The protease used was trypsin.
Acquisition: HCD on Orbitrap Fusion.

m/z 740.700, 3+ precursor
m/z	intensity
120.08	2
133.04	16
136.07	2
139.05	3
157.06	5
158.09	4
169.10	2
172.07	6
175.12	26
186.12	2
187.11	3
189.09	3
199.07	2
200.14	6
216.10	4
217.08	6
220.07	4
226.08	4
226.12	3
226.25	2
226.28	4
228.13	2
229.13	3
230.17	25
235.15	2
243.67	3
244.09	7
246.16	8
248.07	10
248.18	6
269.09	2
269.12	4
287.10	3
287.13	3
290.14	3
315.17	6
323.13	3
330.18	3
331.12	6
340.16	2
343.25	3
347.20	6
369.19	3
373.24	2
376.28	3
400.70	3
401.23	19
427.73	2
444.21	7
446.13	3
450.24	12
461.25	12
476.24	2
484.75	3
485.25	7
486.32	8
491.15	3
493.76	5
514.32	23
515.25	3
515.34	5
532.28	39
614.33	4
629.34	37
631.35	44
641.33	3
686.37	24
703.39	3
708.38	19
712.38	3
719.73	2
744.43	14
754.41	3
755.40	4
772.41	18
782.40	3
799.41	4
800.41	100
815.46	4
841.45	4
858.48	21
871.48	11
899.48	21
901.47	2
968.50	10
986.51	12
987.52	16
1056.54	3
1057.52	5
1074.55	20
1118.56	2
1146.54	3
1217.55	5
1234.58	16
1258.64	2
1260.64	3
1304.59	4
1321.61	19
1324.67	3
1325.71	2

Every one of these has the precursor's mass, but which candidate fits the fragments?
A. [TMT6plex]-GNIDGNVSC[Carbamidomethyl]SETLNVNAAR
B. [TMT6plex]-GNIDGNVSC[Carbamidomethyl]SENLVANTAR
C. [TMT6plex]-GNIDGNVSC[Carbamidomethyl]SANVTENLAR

[TMT6plex]-GNIDGNVSC[Carbamidomethyl]SENLVANTAR, labeled B. How many b and y ions match? 15 for A, 20 for B and 15 for C.

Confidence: 99%
Fragment annotation: 800.41 b6, 631.35 y6, 532.28 y5, 629.34 b4, 175.12 y1, 230.17 tag ion, 686.37 b5, 514.32 b3, 899.48 b7, 858.48 y8, 1074.55 y10, 401.23 b2, 1321.61 y12, 772.41 a6, 1234.58 y11, 987.52 y9, 133.04 Imm-C(cam), 744.43 y7, 461.25 y4, 986.51 b8, 871.48 a7, 248.07 internal SC[Carbamidomethyl], 968.50 b8-H2O, 486.32 a3, 246.16 y2, 444.21 y4-NH3, 244.09 internal EN, 347.20 y3, 331.12 internal SEN, 217.08 internal SE, 200.14 internal NI-CO, 172.07 internal GN, 1057.52 y10-NH3, 1217.55 y11-NH3, 614.33 y6-NH3, 226.08 internal EN-H2O, 216.10 internal NT, 1304.59 y12-NH3, 841.45 y8-NH3, 158.09 y1-NH3, 269.12 internal ANT-H2O, 220.07 internal SC[Carbamidomethyl]-CO, 782.40 b6-H2O, 229.13 y2-NH3, 287.10 internal DGN, 330.18 y3-NH3, 287.13 internal ANT, 1146.54 b9, 189.09 internal SE-CO, 1056.54 y10-H2O, 187.11 internal VS, 491.15 internal C[Carbamidomethyl]SEN, 199.07 internal SE-H2O, 373.24 a2, 228.13 internal NI, 169.10 internal VS-H2O